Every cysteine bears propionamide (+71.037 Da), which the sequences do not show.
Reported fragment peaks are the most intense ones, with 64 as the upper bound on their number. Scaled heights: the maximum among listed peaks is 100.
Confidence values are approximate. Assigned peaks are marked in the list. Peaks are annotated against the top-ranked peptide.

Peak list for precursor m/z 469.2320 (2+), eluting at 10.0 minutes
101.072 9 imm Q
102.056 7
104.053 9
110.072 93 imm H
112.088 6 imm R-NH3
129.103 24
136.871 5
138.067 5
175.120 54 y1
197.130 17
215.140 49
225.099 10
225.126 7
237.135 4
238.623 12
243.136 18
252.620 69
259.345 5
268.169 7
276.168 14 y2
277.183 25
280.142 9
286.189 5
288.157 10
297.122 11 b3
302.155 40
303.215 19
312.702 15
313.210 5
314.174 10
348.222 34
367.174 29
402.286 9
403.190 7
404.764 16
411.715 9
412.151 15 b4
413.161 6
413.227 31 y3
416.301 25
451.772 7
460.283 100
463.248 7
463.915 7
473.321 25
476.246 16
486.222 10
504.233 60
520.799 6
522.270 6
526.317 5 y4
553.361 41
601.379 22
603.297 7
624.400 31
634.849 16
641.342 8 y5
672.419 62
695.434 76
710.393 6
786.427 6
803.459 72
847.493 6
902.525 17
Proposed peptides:
1) (-17.03)-QGQDIHTR | 98%
Modifications: cyclisation to pyroglutamate on the N-terminus
Molecular formula: C38H60N14O14
Precursor error: +8.6 ppm
Bonds covered: 5 of 7
Measured neutral mass: 936.449 Da

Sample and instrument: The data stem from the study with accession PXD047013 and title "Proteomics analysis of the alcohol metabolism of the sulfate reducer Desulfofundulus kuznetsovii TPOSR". The analysed material came from Desulfofundulus sp. TPOSR. Sample conditions: strain: TPOSR (DSM 110707); genome: GCF_011393055.1; material: cells; treatment: lactate (20 mM) as electron donor; time: mid-exponential phase. The protease here was trypsin. Spectra were acquired by HCD fragmentation; the instrument was Orbitrap Exploris 480.